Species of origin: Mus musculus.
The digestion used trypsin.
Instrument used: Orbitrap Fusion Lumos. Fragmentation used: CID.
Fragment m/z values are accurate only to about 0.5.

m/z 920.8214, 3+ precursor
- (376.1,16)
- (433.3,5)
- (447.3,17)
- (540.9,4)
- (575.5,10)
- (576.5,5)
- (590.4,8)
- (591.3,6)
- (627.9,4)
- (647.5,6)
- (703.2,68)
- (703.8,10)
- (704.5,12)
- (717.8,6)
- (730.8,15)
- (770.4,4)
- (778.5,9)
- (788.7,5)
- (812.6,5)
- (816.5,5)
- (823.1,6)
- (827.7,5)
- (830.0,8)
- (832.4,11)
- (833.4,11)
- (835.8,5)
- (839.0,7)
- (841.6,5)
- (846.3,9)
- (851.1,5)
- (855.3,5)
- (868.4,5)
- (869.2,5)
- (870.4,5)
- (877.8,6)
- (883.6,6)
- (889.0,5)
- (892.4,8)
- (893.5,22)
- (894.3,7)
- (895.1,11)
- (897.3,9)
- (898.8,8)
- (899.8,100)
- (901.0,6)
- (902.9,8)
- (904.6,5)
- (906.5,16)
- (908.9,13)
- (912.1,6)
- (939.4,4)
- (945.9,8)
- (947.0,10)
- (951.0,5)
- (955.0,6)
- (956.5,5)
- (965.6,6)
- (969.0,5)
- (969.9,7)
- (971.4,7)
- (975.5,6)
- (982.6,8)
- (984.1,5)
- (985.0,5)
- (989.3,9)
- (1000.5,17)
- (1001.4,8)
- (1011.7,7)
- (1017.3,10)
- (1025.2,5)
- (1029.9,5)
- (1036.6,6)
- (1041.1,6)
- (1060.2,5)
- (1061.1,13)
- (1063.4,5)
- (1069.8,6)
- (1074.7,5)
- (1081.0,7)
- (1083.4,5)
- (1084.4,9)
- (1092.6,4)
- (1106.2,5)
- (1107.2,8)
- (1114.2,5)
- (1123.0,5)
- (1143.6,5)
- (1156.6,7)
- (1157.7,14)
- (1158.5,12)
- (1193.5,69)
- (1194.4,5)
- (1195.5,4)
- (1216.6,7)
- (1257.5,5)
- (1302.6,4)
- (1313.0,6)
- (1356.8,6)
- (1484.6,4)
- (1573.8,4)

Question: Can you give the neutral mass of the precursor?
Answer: First m/z − 1.00728, then × 3: 2759.442 Da.

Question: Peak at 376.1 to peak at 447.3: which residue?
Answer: Delta = 71.2; match: alanine (A) (residue mass 71.0).

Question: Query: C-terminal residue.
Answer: Lysine (K).

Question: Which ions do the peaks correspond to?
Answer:
376.1	y1
447.3	y2
575.5	y3
832.4	y5
590.4	b3
1000.5	b7
1216.6	b9
730.8	b11²⁺
908.9	b14²⁺
1157.7	b18²⁺
1193.5	b19²⁺
899.8	b14-H2O²⁺
703.2	y4 or b4
1001.4	b7 M+1

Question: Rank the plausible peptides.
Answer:
1) (+229.16)-TC(+57.02)VIPSISENELQDLEQQAK(+229.16), 0.99

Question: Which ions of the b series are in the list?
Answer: b3, b7, b9, b11, b14, b18 and b19.

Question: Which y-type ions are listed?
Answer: y1, y2, y3 and y5.